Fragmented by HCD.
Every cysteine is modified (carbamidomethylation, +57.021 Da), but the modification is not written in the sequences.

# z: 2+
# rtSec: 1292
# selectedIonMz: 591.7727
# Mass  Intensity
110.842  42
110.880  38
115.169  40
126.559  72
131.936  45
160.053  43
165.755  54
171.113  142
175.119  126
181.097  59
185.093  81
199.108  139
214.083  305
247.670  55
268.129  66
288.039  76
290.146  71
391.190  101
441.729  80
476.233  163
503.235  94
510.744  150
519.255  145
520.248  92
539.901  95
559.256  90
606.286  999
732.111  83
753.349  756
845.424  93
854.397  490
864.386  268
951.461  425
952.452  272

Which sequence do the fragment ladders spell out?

Since the precursor at m/z 591.7727 has charge 2+, its neutral mass is 1181.531 Da.

The y ions, taken from the C-terminus, build up from water plus a proton (19.018):
y1 175.119: +156.101 = R
y2 290.146: +115.027 = D
y3 391.190: +101.044 = T
y4 519.255: +128.065 = Q
y5 606.286: +87.031 = S
y6 753.349: +147.063 = F
y7 854.397: +101.048 = T
y8 951.461: +97.064 = P
From the end of the y ladder to the whole peptide (MH+): 231.08 = a mass that would fit A + C(+57.02)

That gives <231.08>PTFSQTDR; these steps do not settle the rest.

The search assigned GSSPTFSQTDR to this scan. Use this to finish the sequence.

231.08 = GSS (calculated 231.086)
The peptide's calculated mass is 1181.531 Da.

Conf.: confident, 99%
Annotated peaks: y1 +R (175.119) | y2 +D (290.146) | y3 +T (391.190) | y4 +Q (519.255) | y5 +S (606.286) | y6 +F (753.349) | y7 +T (854.397) | y8 +P (951.461) | y8^2 (476.233) | y9-H2O^2 (510.744) | b3-H2O (214.083) | b6-H2O (559.256) | internal-PT-CO (171.113) | internal-PT-H2O (181.097) | internal-SP (185.093) | internal-PT (199.108)